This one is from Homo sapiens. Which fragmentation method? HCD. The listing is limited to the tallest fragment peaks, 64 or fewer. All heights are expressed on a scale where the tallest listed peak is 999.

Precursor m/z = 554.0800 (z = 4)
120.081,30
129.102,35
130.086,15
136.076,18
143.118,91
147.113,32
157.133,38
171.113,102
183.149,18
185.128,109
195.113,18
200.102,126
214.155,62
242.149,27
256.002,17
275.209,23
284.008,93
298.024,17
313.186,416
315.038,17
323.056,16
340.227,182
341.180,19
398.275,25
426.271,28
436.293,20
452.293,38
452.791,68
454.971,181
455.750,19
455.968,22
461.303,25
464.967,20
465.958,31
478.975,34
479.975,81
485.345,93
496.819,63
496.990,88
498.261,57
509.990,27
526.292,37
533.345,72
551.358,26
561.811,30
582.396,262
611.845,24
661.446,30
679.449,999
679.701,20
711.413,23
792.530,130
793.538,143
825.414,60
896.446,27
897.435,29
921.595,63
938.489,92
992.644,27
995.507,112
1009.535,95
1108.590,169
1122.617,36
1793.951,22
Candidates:
1) VAVERPLDDIIAQLPPPIKK isolated at M+1: 50%
2) VAVERPLDDIIAQ[Deamidated]LPPPIKK: 40%
Either deamidation, or the instrument picked a heavier isotope.
From protein: U3 small nucleolar RNA-associated protein 4 homolog (UTP4, Q969X6)
Neutral mass: 2212.291 Da (M+1 peak)
Annotation (best match):
* 129.102 = y1-H2O
* 130.086 = y1-NH3
* 143.118 = a2
* 147.113 = y1
* 157.133 = internal IA-CO
* 171.113 = b2
* 185.128 = internal IA
* 195.113 = internal PP
* 200.102 = internal AQ
* 214.155 = internal QL-CO
* 242.149 = internal QL
* 275.209 = y2
* 313.186 = internal IAQ
* 340.227 = y6(2+)
* 426.271 = internal IIAQ
* 436.293 = internal PPIK
* 452.293 = y8-NH3(2+)
* 452.791 = y8-NH3(2+) M+1
* 485.345 = y4
* 498.261 = b9(2+)
* 533.345 = internal PPPIK
* 582.396 = y5
* 679.449 = y6
* 792.530 = y7
* 793.538 = y7 M+1
* 995.507 = b9
* 1108.590 = b10